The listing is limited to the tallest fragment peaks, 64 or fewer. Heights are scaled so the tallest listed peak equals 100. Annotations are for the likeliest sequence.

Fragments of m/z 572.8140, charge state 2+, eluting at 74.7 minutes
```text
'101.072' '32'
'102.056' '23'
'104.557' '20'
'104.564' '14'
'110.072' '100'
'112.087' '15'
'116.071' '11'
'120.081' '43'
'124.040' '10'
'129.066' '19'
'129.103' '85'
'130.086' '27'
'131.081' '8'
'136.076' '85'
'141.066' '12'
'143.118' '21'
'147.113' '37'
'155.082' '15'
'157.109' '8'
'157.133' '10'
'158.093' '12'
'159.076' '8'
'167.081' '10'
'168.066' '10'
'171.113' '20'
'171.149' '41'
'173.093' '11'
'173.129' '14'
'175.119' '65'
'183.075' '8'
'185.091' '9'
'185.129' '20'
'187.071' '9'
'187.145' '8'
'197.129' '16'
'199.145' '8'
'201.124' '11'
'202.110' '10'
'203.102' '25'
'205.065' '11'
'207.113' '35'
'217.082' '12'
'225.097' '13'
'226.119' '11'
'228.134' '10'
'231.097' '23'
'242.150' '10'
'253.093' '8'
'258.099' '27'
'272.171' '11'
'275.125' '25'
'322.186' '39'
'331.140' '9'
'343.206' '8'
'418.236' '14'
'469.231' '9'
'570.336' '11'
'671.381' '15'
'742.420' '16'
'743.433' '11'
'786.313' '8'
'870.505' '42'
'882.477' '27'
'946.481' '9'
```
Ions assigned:
175.119 y1 +R
272.171 y2 +P
343.206 y3 +A
570.336 y6 +AGV
671.381 y7 +T
742.420 y8 +A
946.481 y10 +GM(ox)
199.145 b2 +VV
157.109 y1-H2O
158.093 y1-NH3
882.477 y10-CH4SO
171.149 a2
112.087 R-NH3 immonium
Call: VVGM(ox)ATAGVAPR
Reliability: very likely
Could also be: nothing close
Modifications: oxidation on M4; Elemental formula: C48H85N15O15S; Calculated monoisotopic mass: 1143.6070 Da; Precursor error: +5.6 ppm; Explained intensity: 19%; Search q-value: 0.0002

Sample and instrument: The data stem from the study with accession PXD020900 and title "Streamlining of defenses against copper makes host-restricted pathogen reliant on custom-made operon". Sample organism: Bordetella bronchiseptica. The digesting enzyme was trypsin. Instrument of acquisition: Q Exactive.